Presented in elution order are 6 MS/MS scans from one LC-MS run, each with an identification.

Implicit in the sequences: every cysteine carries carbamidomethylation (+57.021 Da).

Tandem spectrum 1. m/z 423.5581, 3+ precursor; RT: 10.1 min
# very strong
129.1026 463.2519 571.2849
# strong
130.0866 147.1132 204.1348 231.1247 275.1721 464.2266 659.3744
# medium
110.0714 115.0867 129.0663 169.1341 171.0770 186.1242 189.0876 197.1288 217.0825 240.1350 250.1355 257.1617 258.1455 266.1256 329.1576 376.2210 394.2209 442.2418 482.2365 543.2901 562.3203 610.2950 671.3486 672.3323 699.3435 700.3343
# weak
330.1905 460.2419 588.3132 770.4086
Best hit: TDKHQPVSTAGK (confidence 99%)
Matched peaks: [(147.1132, "y1"), (204.1348, "y2"), (275.1721, "y3"), (376.2210, "y4"), (463.2519, "y5"), (562.3203, "y6"), (659.3744, "y7"), (330.1905, "y7 2+"), (394.2209, "y8 2+"), (217.0825, "b2"), (482.2365, "b4"), (610.2950, "b5"), (129.1026, "y1-H2O"), (130.0866, "y1-NH3"), (186.1242, "y2-H2O"), (257.1617, "y3-H2O"), (258.1455, "y3-NH3"), (770.4086, "y8-NH3"), (464.2266, "b4-H2O"), (189.0876, "a2"), (129.0663, "int. AG"), (169.1341, "int. PV-CO"), (197.1288, "int. PV"), (266.1256, "int. HQ"), (110.0714, "Imm-H")]

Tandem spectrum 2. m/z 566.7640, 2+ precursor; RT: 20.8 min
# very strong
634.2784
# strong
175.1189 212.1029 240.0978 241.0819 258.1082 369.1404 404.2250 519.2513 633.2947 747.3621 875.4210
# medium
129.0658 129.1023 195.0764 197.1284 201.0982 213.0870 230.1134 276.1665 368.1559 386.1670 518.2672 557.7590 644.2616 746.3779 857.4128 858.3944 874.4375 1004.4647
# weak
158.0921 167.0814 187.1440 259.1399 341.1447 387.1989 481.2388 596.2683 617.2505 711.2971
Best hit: QEQIDN[+0.9840]QTR (confidence 95%)
Matched peaks: [(175.1189, "y1"), (276.1665, "y2"), (404.2250, "y3"), (519.2513, "y4"), (634.2784, "y5"), (747.3621, "y6"), (875.4210, "y7"), (1004.4647, "y8"), (258.1082, "b2"), (386.1670, "b3"), (158.0921, "y1-NH3"), (259.1399, "y2-NH3"), (387.1989, "y3-NH3"), (617.2505, "y5-NH3"), (857.4128, "y7-H2O"), (858.3944, "y7-NH3"), (240.0978, "b2-H2O"), (241.0819, "b2-NH3"), (368.1559, "b3-H2O"), (369.1404, "b3-NH3"), (481.2388, "b4-H2O"), (596.2683, "b5-H2O"), (711.2971, "b6-H2O"), (230.1134, "a2"), (557.7590, "precursor-H2O 2+")]

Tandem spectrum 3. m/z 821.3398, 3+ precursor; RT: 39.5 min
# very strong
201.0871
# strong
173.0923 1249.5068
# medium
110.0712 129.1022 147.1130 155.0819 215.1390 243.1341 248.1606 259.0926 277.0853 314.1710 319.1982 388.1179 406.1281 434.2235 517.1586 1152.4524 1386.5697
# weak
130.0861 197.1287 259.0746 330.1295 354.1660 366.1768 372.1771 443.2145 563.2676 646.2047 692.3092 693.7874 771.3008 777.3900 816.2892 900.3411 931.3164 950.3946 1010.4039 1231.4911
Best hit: AELEEM[+15.9949]EEVHPSDEEEEDATK (confidence 99%)
Matched peaks: [(147.1130, "y1"), (248.1606, "y2"), (319.1982, "y3"), (434.2235, "y4"), (563.2676, "y5"), (692.3092, "y6"), (950.3946, "y8"), (1152.4524, "y10"), (1249.5068, "y11"), (1386.5697, "y12"), (693.7874, "y12 2+"), (1010.4039, "y17 2+"), (201.0871, "b2"), (314.1710, "b3"), (443.2145, "b4"), (129.1022, "y1-H2O"), (130.0861, "y1-NH3"), (1231.4911, "y11-H2O"), (173.0923, "a2"), (215.1390, "int. EL-CO"), (243.1341, "int. EL"), (259.0746, "int. EM[+15.9949]-H2O"), (259.0926, "int. EE"), (277.0853, "int. EM[+15.9949]"), (354.1660, "int. ELE-H2O"), (366.1768, "int. EVH"), (372.1771, "int. ELE"), (388.1179, "int. EEM[+15.9949]-H2O"), (406.1281, "int. EEM[+15.9949]"), (110.0712, "Imm-H")]

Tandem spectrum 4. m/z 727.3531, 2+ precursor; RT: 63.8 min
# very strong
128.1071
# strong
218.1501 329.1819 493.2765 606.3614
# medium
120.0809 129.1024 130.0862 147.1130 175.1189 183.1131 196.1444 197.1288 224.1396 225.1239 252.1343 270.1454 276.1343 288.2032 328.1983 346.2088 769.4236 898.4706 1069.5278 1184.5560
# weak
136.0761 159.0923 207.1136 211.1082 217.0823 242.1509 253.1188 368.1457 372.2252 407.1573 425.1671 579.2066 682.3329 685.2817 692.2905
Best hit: [+42.0106]-LNDGNEYLFQAK (confidence 99%)
Matched peaks: [(147.1130, "y1"), (218.1501, "y2"), (346.2088, "y3"), (493.2765, "y4"), (606.3614, "y5"), (769.4236, "y6"), (898.4706, "y7"), (1069.5278, "y9"), (1184.5560, "y10"), (270.1454, "b2"), (685.2817, "b6"), (129.1024, "y1-H2O"), (130.0862, "y1-NH3"), (328.1983, "y3-H2O"), (329.1819, "y3-NH3"), (252.1343, "b2-H2O"), (253.1188, "b2-NH3"), (368.1457, "b3-NH3"), (425.1671, "b4-NH3"), (128.1071, "a1"), (242.1509, "a2"), (276.1343, "int. FQ"), (407.1573, "int. NEY"), (120.0809, "Imm-F"), (136.0761, "Imm-Y")]

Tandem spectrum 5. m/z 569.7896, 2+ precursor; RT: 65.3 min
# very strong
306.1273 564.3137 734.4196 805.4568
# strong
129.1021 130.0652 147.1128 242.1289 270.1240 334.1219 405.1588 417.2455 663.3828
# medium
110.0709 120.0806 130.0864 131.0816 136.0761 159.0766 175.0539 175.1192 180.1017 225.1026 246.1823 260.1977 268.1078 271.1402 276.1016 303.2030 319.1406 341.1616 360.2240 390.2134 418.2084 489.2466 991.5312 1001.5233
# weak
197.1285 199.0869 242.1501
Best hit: M[+15.9949]WAAVFGGGVK (confidence 99%)
Matched peaks: [(147.1128, "y1"), (246.1823, "y2"), (303.2030, "y3"), (360.2240, "y4"), (417.2455, "y5"), (564.3137, "y6"), (663.3828, "y7"), (734.4196, "y8"), (805.4568, "y9"), (991.5312, "y10"), (334.1219, "b2"), (405.1588, "b3"), (129.1021, "y1-H2O"), (130.0864, "y1-NH3"), (270.1240, "b2-CH4SO"), (341.1616, "b3-CH4SO"), (306.1273, "a2"), (242.1501, "int. AAV"), (271.1402, "int. GGGV"), (319.1406, "int. FGGG"), (120.0806, "Imm-F")]

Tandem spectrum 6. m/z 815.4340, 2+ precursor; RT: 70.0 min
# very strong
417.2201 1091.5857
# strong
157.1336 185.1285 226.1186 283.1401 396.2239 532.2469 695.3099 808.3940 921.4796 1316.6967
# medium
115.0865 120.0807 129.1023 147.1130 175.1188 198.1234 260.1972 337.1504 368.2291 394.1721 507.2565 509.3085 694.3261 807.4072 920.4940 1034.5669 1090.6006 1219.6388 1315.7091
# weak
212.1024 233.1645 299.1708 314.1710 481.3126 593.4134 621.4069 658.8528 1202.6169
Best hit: ALEPQGLLLYN[+0.9840]GNAR (confidence 99%)
Matched peaks: [(175.1188, "y1"), (417.2201, "y4"), (532.2469, "y5"), (695.3099, "y6"), (808.3940, "y7"), (921.4796, "y8"), (1034.5669, "y9"), (1091.5857, "y10"), (1219.6388, "y11"), (1316.6967, "y12"), (658.8528, "y12 2+"), (185.1285, "b2"), (314.1710, "b3"), (1202.6169, "y11-NH3"), (157.1336, "a2"), (198.1234, "int. PQ-CO"), (226.1186, "int. PQ"), (283.1401, "int. PQG"), (299.1708, "int. QGL"), (396.2239, "int. PQGL"), (509.3085, "int. PQGLL")]

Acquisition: Taxon: Homo sapiens. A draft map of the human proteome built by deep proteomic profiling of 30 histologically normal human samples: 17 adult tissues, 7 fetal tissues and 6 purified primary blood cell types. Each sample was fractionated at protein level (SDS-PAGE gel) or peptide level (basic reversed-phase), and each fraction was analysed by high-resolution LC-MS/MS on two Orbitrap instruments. Digest: trypsin. Spectra were acquired by HCD fragmentation.